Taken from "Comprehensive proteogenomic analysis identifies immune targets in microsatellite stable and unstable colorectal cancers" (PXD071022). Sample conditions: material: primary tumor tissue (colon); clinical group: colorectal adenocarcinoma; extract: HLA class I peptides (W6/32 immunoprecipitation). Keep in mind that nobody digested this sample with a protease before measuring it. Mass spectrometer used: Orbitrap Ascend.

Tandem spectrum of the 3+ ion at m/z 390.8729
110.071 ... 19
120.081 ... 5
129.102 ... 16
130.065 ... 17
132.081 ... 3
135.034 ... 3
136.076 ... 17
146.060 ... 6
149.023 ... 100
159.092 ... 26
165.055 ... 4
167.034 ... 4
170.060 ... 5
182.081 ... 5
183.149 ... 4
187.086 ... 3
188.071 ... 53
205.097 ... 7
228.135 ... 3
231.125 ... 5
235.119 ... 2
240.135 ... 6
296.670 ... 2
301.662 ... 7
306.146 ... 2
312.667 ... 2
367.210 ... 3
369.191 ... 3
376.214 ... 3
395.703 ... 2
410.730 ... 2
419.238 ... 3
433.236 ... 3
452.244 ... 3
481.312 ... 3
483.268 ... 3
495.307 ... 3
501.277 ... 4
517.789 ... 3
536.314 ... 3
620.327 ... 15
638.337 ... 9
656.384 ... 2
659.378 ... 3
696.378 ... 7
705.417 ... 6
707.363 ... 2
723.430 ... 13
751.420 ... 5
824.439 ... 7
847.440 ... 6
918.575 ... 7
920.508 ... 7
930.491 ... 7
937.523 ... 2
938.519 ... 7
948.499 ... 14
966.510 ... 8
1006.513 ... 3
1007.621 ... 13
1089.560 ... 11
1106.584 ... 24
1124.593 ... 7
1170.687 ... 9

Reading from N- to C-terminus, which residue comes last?
Tryptophan [W].

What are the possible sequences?
ESRKHINTW [secure, 99%]

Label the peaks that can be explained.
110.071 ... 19 imm(H)
120.081 ... 5 none
129.102 ... 16 none
130.065 ... 17 none
132.081 ... 3 none
135.034 ... 3 none
136.076 ... 17 none
146.060 ... 6 none
149.023 ... 100 none
159.092 ... 26 imm(W)
165.055 ... 4 none
167.034 ... 4 none
170.060 ... 5 none
182.081 ... 5 none
183.149 ... 4 none
187.086 ... 3 y(1)-H2O
188.071 ... 53 none
205.097 ... 7 y(1)
228.135 ... 3 none
231.125 ... 5 none
235.119 ... 2 none
240.135 ... 6 none
296.670 ... 2 none
301.662 ... 7 none
306.146 ... 2 y(2)
312.667 ... 2 none
367.210 ... 3 b(6)-H2O++
369.191 ... 3 none
376.214 ... 3 b(6)++
395.703 ... 2 none
410.730 ... 2 none
419.238 ... 3 none
433.236 ... 3 b(7)++
452.244 ... 3 none
481.312 ... 3 none
483.268 ... 3 b(4)-H2O
495.307 ... 3 none
501.277 ... 4 b(4)
517.789 ... 3 none
536.314 ... 3 none
620.327 ... 15 b(5)-H2O
638.337 ... 9 b(5)
656.384 ... 2 none
659.378 ... 3 none
696.378 ... 7 none
705.417 ... 6 none
707.363 ... 2 none
723.430 ... 13 a(6)
751.420 ... 5 b(6)
824.439 ... 7 none
847.440 ... 6 none
918.575 ... 7 none
920.508 ... 7 none
930.491 ... 7 none
937.523 ... 2 none
938.519 ... 7 a(8)
948.499 ... 14 b(8)-H2O
966.510 ... 8 b(8)
1006.513 ... 3 none
1007.621 ... 13 none
1089.560 ... 11 none
1106.584 ... 24 none
1124.593 ... 7 none
1170.687 ... 9 none

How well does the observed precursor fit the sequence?
m/z calculated: 390.8720. Resulting error: +2.3 ppm.

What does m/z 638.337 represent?
The peak at m/z 638.337 comes from b(5), that is, the first 5 residues (ESRKH), charge 1+.

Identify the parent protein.
Serpin B9 (SERPINB9, P50453), residues 127 to 135.

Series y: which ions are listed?
y1 and y2.